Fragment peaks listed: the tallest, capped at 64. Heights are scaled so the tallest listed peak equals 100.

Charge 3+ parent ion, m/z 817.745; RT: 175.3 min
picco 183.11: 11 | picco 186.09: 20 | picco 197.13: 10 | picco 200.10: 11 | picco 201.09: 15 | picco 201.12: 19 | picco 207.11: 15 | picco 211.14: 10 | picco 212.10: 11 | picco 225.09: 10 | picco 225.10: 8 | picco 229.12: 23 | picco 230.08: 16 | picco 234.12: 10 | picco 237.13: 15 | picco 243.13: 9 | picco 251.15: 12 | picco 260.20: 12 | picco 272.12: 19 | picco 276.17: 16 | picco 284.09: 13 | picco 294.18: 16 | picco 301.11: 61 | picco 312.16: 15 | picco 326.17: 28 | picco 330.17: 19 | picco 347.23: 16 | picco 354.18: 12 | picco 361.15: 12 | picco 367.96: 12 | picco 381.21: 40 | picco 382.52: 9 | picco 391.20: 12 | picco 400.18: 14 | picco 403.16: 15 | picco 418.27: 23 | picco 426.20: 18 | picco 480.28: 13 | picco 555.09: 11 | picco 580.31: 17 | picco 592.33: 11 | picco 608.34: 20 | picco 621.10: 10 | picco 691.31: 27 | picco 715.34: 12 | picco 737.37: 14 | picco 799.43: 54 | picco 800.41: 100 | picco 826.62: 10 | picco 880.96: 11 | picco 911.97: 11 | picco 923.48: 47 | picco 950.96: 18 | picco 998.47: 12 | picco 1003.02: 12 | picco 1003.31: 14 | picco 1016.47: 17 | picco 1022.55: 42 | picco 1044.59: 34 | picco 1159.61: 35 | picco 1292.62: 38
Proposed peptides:
#1 ANDFKDPLDYLHVSVEGAVSFK, probability 0.99
Modifications: none
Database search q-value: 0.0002
Source protein: Chaperone protein HtpG (htpG, Q8KE61)
Position in protein: 250-271
Taxon: Chlorobaculum tepidum
Cleavage: one end was not made by the enzyme
Residues the ladder does not order: A1-N2, F4-D6, P7-D9, Y10-L11, S14-E16, F21-K22
Explained peaks:
ion	m/z
y2	294.18
y3	381.21
y4	480.28
y6	608.34
y9	923.48
y10	1022.55
y11	1159.61
y11++	580.31
y16++	880.96
b2	186.09
b3	301.11
b6	691.31
b9	1016.47
b11	1292.62
b12++	715.34
b17++	950.96
y2-H2O	276.17
b3-NH3	284.09
internal DPL	326.17
internal DFK	391.20

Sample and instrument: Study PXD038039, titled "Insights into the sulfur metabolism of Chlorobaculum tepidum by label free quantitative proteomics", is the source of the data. The sample was sourced from Chlorobaculum tepidum TLS. Sample details: material: whole cell lysate; time: 40 hours post incubation. Proteolysis was carried out with trypsin. MS2 fragmentation method: HCD.